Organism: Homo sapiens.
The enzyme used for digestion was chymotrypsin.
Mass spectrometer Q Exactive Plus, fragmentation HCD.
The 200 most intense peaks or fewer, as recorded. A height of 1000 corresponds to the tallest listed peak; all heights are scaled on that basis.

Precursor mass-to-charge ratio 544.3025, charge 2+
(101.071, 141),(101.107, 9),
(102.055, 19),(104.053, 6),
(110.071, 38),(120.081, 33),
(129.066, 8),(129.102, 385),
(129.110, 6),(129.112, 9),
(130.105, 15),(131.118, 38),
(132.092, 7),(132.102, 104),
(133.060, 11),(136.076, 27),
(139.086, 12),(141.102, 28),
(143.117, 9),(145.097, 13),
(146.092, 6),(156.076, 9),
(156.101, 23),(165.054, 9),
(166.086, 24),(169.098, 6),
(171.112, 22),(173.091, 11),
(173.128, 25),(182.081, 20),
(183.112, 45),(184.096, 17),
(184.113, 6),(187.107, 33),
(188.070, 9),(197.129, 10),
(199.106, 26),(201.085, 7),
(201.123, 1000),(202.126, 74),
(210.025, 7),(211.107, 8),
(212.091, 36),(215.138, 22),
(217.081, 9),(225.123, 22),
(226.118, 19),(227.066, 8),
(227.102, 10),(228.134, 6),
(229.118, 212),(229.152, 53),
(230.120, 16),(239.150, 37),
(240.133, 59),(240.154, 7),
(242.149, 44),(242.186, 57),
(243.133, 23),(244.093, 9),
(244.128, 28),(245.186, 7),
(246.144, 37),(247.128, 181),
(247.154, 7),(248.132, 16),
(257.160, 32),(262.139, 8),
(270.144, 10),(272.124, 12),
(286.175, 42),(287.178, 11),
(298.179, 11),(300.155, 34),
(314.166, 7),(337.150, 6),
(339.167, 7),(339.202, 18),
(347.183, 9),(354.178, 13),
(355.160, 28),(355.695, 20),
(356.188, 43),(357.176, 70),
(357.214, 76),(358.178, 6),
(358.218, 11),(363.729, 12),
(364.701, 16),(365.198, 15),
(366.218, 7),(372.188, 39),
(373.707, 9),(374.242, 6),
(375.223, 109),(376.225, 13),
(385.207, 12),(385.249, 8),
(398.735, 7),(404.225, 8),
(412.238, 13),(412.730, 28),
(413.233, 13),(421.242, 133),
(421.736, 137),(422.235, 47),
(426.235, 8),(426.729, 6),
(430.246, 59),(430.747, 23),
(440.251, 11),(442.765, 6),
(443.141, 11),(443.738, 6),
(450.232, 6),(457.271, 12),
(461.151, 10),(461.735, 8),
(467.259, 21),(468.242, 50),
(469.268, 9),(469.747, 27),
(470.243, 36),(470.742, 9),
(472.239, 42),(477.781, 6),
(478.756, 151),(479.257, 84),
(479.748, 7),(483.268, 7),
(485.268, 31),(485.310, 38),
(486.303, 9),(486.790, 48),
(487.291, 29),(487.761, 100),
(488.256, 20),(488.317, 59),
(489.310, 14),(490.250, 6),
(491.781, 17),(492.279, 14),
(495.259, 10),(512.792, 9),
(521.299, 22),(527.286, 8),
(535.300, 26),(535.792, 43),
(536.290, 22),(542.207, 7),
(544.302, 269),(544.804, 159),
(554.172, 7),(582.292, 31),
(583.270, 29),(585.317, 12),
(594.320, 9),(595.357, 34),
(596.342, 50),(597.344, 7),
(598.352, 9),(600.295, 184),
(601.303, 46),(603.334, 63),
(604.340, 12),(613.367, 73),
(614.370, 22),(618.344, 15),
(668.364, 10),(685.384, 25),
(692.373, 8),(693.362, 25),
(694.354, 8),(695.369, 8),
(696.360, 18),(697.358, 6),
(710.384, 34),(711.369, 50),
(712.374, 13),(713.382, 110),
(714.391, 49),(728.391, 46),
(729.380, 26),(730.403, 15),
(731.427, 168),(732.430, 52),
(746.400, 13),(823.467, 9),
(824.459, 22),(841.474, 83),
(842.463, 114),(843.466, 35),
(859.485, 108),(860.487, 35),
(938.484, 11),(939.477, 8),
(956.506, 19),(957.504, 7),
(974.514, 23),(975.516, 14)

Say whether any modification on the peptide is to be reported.
No, none to report.

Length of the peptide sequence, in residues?
Its length is 9 residues.

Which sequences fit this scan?
DIQKDLKDL
Certainty: 99%

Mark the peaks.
{"132.102": "y1", "247.128": "y2", "375.223": "y3", "603.334": "y5", "731.427": "y6", "366.218": "y6²⁺", "859.485": "y7", "430.246": "y7²⁺", "486.790": "y8²⁺", "229.118": "b2", "357.176": "b3", "485.268": "b4", "600.295": "b5", "713.382": "b6", "841.474": "b7", "421.242": "b7²⁺", "956.506": "b8", "478.756": "b8²⁺", "357.214": "y3-H2O", "585.317": "y5-H2O", "842.463": "y7-NH3", "421.736": "y7-NH3²⁺", "477.781": "y8-H2O²⁺", "211.107": "b2-H2O", "339.167": "b3-H2O", "467.259": "b4-H2O", "468.242": "b4-NH3", "582.292": "b5-H2O", "583.270": "b5-NH3", "695.369": "b6-H2O", "696.360": "b6-NH3", "823.467": "b7-H2O", "412.238": "b7-H2O²⁺", "412.730": "b7-NH3²⁺", "938.484": "b8-H2O", "469.747": "b8-H2O²⁺", "470.243": "b8-NH3²⁺", "201.123": "a2", "685.384": "a6", "535.300": "p-H2O²⁺", "535.792": "p-NH3²⁺", "544.302": "p²⁺", "242.149": "internal IQ", "242.186": "internal LK", "244.128": "internal KD", "257.160": "internal QK", "372.188": "internal QKD", "472.239": "internal DLKD", "485.310": "internal KDLK", "101.071": "imm Q", "101.107": "imm K", "202.126": "a2+i", "230.120": "b2+i", "248.132": "y2+i", "358.178": "b3+i", "358.218": "y3-H2O+i", "376.225": "y3+i", "413.233": "b7-NH3²⁺+i", "422.235": "y7-NH3²⁺+i", "430.747": "y7²⁺+i", "470.742": "b8-NH3²⁺+i", "479.257": "b8²⁺+i", "487.291": "y8²⁺+i", "536.290": "p-NH3²⁺+i", "544.804": "p²⁺+i", "601.303": "b5+i", "604.340": "y5+i", "697.358": "b6-NH3+i", "714.391": "b6+i", "732.430": "y6+i", "843.466": "y7-NH3+i", "860.487": "y7+i", "957.504": "b8+i"}

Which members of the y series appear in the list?
y1, y2, y3, y5, y6, y7 and y8.

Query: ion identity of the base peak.
Peak at m/z 201.123, assigned a2: the first 2 residues (DI), charge 1+, minus CO.

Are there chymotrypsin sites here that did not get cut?
The count is 1, after L6.

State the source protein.
L-lactate dehydrogenase B chain (LDHB, P07195), residues 326 to 334.